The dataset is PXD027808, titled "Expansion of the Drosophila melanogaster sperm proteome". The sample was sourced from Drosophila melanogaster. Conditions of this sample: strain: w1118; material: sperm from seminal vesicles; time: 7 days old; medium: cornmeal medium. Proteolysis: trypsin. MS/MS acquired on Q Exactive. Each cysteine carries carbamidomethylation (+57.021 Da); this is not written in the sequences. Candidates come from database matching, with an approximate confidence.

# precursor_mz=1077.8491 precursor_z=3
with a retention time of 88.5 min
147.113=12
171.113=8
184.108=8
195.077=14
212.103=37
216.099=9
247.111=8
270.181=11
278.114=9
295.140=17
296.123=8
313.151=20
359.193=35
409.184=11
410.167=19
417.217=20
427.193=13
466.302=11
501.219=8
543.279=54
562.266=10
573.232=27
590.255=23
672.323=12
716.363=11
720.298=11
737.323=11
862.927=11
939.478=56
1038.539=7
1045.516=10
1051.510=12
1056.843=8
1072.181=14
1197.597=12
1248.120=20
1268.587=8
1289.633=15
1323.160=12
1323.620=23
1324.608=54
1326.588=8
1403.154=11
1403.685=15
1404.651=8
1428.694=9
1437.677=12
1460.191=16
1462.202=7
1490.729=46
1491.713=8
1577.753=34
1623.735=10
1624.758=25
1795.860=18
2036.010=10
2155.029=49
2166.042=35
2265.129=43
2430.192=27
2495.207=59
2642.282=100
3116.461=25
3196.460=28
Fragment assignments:
m/z 147.11: y1 +K
m/z 359.19: y3 +PD
m/z 543.28: y5 +PS
m/z 672.32: y6 +E
m/z 939.48: y9 +PGI
m/z 1038.54: y10 +V
m/z 1490.73: y14
m/z 1577.75: y15 +S
m/z 862.93: y16 2+ +F
m/z 1795.86: y17 +A
m/z 2166.04: y20 +EQL
m/z 2265.13: y21 +V
m/z 1197.60: y22 2+ +E
m/z 2495.21: y23 +T
m/z 1248.12: y23 2+
m/z 2642.28: y24 +F
m/z 1403.15: y25 2+ +Y
m/z 1460.19: y26 2+ +N
m/z 212.10: b2 +NP
m/z 313.15: b3 +T
m/z 427.19: b4 +N
m/z 590.26: b5 +Y
m/z 737.32: b6 +F
m/z 195.08: b2-NH3
m/z 295.14: b3-H2O
m/z 296.12: b3-NH3
m/z 409.18: b4-H2O
m/z 410.17: b4-NH3
m/z 573.23: b5-NH3
m/z 720.30: b6-NH3
m/z 184.11: a2
m/z 562.27: a5
m/z 1072.18: p-NH3 3+
m/z 171.11: int GI
m/z 216.10: int TN
m/z 247.11: int M(ox)V
m/z 278.11: int NY
Match: NPTNYFTEVEQLAFSPAHM(ox)VPGIEPSPDK (99%)
Mods: oxidation on M19
Molecular formula: C145H215N35O47S
Bonds covered: 18 of 28
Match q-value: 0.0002
Order taken from the database: N1-P2, E10-L12, P16-M19, P21-I23, P25-S26, P27-D28